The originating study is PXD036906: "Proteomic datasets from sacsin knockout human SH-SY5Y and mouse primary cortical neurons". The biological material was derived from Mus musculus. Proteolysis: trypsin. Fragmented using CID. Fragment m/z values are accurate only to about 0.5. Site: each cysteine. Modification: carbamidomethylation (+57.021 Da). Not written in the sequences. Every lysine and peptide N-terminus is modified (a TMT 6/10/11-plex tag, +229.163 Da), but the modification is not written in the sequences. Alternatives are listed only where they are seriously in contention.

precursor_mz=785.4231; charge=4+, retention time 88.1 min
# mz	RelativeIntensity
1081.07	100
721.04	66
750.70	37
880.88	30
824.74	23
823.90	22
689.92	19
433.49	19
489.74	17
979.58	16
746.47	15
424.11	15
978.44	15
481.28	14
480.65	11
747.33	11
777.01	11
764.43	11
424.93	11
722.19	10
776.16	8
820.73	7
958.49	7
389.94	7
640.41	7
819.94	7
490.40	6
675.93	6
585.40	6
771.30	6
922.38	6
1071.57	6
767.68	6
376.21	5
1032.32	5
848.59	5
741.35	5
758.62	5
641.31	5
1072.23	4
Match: LLQGHSIPFGVIFGGTDLN(+0.98)EDANHK - very low, 30% or LLQGHSIPFGVIFGGTDLNEDAN(+0.98)HK - very low, 30% or LLQGHSIPFGVIFGGTDLNEDANHK as its M+1 isotope - very low, 20%
Organism: Mus musculus
Measured neutral mass: 3137.663 Da
Labelled peaks for the leading candidate: 376.21 y1, 389.94 b5++, 433.49 b6++, 489.74 b7++, 640.41 b10++, 689.92 b11++, 721.04 y18+++, 746.47 b12++, 750.70 y12++, 819.94 b13++, 824.74 y13++, 880.88 y14++, 978.44 b7, 1072.23 y18-H2O++, 1081.07 y18++